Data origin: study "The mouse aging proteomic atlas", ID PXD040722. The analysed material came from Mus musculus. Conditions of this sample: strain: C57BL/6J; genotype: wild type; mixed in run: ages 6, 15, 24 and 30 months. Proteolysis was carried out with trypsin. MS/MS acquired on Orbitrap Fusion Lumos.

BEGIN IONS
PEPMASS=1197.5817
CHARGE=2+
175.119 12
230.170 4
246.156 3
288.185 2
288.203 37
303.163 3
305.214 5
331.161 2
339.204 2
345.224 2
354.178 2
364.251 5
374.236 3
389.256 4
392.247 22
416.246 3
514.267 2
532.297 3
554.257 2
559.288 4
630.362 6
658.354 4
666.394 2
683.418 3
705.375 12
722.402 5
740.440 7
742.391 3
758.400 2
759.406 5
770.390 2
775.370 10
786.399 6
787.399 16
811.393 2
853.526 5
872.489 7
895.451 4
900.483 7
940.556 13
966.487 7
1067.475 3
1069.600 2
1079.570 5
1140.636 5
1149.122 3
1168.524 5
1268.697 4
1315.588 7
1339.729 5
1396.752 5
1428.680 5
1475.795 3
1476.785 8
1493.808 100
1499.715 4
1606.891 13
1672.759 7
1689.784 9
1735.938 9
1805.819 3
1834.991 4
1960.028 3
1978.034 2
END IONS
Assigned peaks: 175.119: y1 +R; 288.203: y2 +I; 775.370: y7; 1067.475: y9 +YE; 1168.524: y10 +T; 1315.588: y11 +F; 1428.680: y12 +L; 1499.715: y13 +A; 1689.784: y14 +W[+3.9949]; 392.247: b1 +[+304.2071]-S; 705.375: b4 +PTD; 895.451: b5 +W[+3.9949]; 966.487: b6 +A; 1079.570: b7 +L; 1672.759: y14-NH3; 364.251: a1; 305.214: whole tag
Assignment: [+304.2071]-SPTDW[+3.9949]ALFTYEGNSNDIR
Match probability: 90%
PTMs: a TMTpro tag on the N-terminus and oxidation to kynurenine on W5; Chemical formula: C99[13C]7H157N25[15N]2O36; Calculated mass: 2393.1460 Da; Intensity explained: 34%; Bonds covered: 10 of 17; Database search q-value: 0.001; Protein: Drebrin-like protein (Dbnl, Q62418); Residues: 24-41; Organism: Mus musculus; Neutral mass: 2393.149 Da